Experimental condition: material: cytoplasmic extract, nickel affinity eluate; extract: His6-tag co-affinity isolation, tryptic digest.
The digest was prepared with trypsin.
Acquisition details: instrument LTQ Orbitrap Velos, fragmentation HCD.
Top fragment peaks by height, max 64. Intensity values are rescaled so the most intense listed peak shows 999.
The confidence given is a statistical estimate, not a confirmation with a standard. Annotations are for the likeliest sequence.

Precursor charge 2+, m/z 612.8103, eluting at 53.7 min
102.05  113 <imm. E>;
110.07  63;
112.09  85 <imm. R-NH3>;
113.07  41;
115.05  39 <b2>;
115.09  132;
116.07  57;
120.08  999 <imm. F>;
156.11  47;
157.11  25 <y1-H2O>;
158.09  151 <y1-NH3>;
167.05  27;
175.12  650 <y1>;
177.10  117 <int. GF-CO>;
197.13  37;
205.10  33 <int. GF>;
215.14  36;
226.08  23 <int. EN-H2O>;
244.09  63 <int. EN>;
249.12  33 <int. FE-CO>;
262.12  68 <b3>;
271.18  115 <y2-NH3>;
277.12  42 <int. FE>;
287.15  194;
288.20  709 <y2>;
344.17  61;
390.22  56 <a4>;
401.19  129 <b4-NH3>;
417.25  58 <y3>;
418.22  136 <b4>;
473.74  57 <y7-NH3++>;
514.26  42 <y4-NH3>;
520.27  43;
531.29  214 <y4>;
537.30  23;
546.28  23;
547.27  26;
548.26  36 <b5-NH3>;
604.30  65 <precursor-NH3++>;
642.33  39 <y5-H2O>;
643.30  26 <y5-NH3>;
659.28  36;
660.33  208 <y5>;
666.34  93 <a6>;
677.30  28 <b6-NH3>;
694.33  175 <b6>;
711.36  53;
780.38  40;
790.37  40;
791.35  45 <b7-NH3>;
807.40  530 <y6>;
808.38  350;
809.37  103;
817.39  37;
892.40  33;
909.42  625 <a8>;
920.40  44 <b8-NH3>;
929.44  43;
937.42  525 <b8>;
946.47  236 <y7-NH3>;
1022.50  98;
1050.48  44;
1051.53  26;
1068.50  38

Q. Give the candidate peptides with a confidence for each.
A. GGFRFENEIR, 99%

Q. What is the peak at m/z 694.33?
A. That peak, m/z 694.33, is b6: the first 6 residues (GGFRFE), charge 1+.

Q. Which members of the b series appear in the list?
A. b2, b3, b4, b6 and b8.

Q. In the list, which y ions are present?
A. y1, y2, y3, y4, y5 and y6.

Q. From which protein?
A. Translation initiation factor eIF-2B (FQA18_04565, A0A6C0UW22), residues 233 to 242; number of other genes with the same peptide: 1.